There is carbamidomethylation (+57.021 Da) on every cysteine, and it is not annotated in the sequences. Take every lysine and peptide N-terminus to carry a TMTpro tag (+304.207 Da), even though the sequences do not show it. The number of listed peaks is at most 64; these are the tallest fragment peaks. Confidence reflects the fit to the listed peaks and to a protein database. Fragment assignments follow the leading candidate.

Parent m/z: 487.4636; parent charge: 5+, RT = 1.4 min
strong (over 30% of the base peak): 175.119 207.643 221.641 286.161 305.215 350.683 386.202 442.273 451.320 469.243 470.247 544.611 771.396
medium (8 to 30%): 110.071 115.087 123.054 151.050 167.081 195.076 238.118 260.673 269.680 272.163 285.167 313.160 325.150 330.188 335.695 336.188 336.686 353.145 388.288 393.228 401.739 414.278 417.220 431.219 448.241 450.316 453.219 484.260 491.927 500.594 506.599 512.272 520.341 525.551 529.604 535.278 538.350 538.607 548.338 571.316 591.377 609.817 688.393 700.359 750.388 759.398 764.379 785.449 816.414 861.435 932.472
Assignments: no ion series assigned
Potential peptides: unassigned
Precursor neutral mass: 2432.282 Da

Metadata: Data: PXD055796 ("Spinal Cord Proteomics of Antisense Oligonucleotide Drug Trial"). Species of origin: Homo sapiens. Digestion was done with trypsin. The spectra come from Orbitrap Astral, and fragmentation was by HCD.